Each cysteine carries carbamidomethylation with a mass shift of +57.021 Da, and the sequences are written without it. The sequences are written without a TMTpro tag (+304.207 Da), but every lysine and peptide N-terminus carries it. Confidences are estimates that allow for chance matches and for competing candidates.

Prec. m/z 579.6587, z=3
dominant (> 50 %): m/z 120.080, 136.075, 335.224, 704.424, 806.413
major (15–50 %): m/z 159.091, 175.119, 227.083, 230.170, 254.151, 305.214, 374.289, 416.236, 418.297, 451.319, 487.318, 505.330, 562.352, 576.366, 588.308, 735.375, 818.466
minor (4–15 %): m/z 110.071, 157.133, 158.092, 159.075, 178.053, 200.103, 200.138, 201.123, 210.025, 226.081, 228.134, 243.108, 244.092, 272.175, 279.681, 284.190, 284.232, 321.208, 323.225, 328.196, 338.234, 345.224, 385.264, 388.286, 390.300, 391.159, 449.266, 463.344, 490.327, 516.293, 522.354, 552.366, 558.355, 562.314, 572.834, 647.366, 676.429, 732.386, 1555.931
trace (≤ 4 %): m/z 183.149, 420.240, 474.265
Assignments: 120.080 -> imm F | 158.092 -> y1-NH3 | 159.075 -> internal SA | 175.119 -> y1 | 200.103 -> internal AQ | 200.138 -> internal NI-CO | 226.081 -> internal NE-H2O | 228.134 -> internal NI | 243.108 -> internal QN | 244.092 -> internal NE | 305.214 -> tag ion | 328.196 -> y3-NH3 | 345.224 -> y3 | 390.300 -> a1 | 391.159 -> internal FNE | 418.297 -> b1 | 474.265 -> y4 | 487.318 -> b2-H2O | 505.330 -> b2 | 558.355 -> b3-H2O | 576.366 -> b3 | 588.308 -> y5 | 676.429 -> a4 | 704.424 -> b4 | 735.375 -> y6 | 806.413 -> y7 | 818.466 -> b5
Best hit: LSAQNIAFNEVAR
Match confidence: 0.99
Runners-up: nothing close
Chemical formula: C70[13C]7H126N20[15N]2O23; Calculated monoisotopic mass: 1735.9542 Da; Precursor error: +0.1 ppm; Bond coverage: 11 of 12; Precursor neutral mass: 1735.954 Da; Residues the ladder does not order: V11-A12

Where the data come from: The sample was digested using trypsin. Instrument = Orbitrap Exploris 480. These are deconvoluted peaks, so an ion of higher charge, the precursor included, can appear at its 1+ m/z.